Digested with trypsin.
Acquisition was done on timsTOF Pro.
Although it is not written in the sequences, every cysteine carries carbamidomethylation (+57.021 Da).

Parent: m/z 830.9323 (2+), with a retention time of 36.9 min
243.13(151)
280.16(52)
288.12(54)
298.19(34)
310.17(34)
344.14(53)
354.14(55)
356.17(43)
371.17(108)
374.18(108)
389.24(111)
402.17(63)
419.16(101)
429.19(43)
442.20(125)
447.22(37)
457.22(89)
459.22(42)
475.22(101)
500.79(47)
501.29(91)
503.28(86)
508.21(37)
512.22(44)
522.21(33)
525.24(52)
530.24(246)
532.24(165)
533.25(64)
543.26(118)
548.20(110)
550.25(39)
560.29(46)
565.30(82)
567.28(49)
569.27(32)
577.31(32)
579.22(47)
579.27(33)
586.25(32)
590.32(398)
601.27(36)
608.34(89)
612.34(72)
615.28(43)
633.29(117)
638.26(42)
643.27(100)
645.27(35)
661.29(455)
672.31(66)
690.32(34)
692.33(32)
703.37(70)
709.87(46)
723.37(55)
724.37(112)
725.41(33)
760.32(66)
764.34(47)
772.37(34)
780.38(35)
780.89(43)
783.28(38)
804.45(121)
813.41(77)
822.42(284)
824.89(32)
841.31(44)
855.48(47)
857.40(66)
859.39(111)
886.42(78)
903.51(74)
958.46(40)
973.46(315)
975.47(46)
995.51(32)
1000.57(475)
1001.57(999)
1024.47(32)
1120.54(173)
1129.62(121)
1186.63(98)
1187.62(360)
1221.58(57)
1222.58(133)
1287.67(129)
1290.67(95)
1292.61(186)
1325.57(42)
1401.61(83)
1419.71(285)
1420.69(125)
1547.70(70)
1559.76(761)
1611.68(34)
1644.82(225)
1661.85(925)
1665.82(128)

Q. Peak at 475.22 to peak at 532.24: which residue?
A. A residue mass of 57.02, that of glycine (G), matches the observed gap of 57.02.

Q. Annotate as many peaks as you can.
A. 389.24 y3, 503.28 y4, 590.32 y5, 804.45 y7, 903.51 y8, 1000.57 y9, 500.79 y9++, 1129.62 y10, 565.30 y10++, 1186.63 y11, 1287.67 y12, 709.87 y13++, 374.18 b3, 475.22 b4, 532.24 b5, 661.29 b6, 857.40 b8, 958.46 b9, 356.17 b3-H2O, 457.22 b4-H2O, 643.27 b6-H2O, 633.29 a6, 822.42 precursor-NH3++, 612.34 int PVTISN

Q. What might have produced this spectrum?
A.
1) LEMTGEPVTISNIEK [0.99]

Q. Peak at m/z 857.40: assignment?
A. At m/z 857.40 the ion is b8, which denotes the first 8 residues (LEMTGEPV), charge 1+.